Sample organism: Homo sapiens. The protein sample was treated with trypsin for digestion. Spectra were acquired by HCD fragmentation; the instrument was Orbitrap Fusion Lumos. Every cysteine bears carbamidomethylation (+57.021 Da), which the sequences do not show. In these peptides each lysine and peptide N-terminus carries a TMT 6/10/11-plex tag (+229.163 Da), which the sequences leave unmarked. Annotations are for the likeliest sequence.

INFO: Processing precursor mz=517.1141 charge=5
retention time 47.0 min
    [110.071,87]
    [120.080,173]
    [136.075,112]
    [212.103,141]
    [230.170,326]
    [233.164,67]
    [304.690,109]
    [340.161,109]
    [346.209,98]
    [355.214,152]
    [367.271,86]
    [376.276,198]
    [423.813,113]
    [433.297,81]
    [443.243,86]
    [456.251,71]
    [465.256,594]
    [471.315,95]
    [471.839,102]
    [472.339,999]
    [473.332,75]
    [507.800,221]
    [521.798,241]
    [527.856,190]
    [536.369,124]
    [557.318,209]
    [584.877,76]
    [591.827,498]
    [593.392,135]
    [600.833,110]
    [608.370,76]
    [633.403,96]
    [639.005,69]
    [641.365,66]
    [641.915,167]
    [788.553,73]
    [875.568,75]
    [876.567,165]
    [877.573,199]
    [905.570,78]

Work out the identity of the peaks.
376.276 [y1 +K] | 367.271 [y2^2 +K] | 423.813 [y3^2 +L] | 472.339 [y4^2 +P] | 536.369 [y5^2 +Q] | 593.392 [y6^2 +N] | 641.915 [y7^2 +P] | 471.315 [b3 +AAV] | 608.370 [b4 +H] | 304.690 [b4^2] | 355.214 [b5^2 +T] | 465.256 [b7^2 +YG] | 521.798 [b8^2 +I] | 557.318 [b9^2 +A] | 600.833 [b10^2 +S] | 527.856 [y5-NH3^2] | 584.877 [y6-NH3^2] | 633.403 [y7-NH3^2] | 346.209 [b5-H2O^2] | 456.251 [b7-H2O^2] | 591.827 [b10-H2O^2] | 641.365 [b11-H2O^2] | 212.103 [int PN] | 340.161 [int PNQ] | 110.071 [immonium H] | 136.075 [immonium Y] | 230.170 [whole tag]

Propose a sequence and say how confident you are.
AAVHTYGIASVPNQPLKK 0.99

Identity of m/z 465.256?
The peak at m/z 465.256 is b7^2: the first 7 residues (AAVHTYG), charge 2+.